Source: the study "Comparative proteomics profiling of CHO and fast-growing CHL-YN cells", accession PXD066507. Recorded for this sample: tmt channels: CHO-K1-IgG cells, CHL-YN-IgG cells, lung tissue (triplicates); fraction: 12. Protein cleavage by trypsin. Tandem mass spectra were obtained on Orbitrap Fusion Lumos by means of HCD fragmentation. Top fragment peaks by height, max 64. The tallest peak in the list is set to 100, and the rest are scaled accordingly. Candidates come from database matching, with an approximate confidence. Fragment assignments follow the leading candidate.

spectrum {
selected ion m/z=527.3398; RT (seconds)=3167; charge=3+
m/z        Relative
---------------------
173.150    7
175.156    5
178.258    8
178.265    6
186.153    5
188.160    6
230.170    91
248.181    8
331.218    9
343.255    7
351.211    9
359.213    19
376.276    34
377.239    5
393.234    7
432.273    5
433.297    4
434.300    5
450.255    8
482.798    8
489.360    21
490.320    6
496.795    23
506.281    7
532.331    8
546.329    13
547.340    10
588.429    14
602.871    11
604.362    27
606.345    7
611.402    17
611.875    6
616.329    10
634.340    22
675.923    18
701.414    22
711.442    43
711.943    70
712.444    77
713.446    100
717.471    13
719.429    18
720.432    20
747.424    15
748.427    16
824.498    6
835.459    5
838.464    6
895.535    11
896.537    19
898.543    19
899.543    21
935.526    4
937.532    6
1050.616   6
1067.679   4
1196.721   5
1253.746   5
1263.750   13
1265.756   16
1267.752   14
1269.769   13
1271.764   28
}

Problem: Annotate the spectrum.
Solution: {"y1": 376.276, "y2": 489.360, "y3": 588.429, "y4": 717.471, "y6++": 611.402, "b1": 359.213, "b2": 506.281, "b3++": 432.273, "b4++": 496.795, "b5++": 546.329, "b6++": 602.871, "a1": 331.218, "whole tag": 230.170}

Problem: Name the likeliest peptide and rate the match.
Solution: (tmt)-EFK(tmt)EVLK(tmt)
Confidence in the match: confident, 99%

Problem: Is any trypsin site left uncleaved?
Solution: After K3; 1 in total.

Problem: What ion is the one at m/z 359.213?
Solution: Peak at m/z 359.213, assigned b1: the first residue (E), charge 1+.

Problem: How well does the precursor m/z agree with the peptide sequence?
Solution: A theoretical m/z of 527.3391 puts the error at +1.4 ppm.

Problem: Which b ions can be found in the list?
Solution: b1, b2, b3, b4, b5 and b6.